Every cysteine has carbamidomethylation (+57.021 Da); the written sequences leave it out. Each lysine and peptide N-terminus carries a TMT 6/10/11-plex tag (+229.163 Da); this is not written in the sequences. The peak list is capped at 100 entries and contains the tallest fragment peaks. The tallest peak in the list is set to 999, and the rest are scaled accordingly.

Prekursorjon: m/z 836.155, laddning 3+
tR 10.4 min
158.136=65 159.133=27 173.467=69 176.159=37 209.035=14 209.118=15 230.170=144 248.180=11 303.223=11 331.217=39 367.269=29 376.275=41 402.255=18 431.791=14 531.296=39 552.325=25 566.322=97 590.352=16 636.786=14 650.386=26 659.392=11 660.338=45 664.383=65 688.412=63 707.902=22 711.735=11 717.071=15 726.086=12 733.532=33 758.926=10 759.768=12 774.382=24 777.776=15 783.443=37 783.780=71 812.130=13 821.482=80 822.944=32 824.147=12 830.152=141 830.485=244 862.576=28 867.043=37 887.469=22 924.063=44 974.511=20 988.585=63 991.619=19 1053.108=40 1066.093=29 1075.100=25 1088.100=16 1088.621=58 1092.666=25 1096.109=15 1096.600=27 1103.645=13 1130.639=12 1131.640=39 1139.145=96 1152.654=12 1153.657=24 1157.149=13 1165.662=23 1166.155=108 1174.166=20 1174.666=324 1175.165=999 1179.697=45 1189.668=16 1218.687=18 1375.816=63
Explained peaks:
p-NH3+++	830.485
intact tag	230.170
p-H2O+++	830.152
b6++	566.322
b8++	664.383
y8++	688.412
y11++	988.585
y8+	1375.816
y13++	1088.621
y6+	1179.697
b4+	660.338
y10++	924.063
y1+	376.275
y12++	1053.108
b1+	331.217
b6+	1131.640
b3+	531.296
y9++	867.043
y2+	733.532
b11++	822.944
b13++	1066.093
y2++	367.269
y3+	862.576
y5+	1092.666
b5+	774.382
b12++	887.469
b9++	707.902
y4+	991.619
b2+	402.255
y6++	590.352
y3++	431.791
a6+	1103.645
y13+++	726.086
y11+++	659.392
a1+	303.223
Candidate peptides:
* TAEENKPVSTEEKK | 99%
Mods: only the fixed ones
Molecular formula: C98[13C]16H192N22[15N]4O35
Calculated monoisotopic mass: 2505.4462 Da
Cleavages seen: 12 of 13
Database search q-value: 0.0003
Species: Chaetomium thermophilum

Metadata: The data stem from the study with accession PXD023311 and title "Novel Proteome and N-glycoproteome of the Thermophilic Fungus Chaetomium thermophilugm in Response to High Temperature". The biological material was derived from Thermochaetoides thermophila. Recorded for this sample: strain: CGMCC 3.17990; material: mycelium; medium: CCM medium; time: 3 days growth; temperature: 30, 50 and 55 °C mixed in one TMT set; fraction: 11. Peptides were produced with trypsin as the protease. Fragment spectra were generated by HCD and measured on Q Exactive Plus.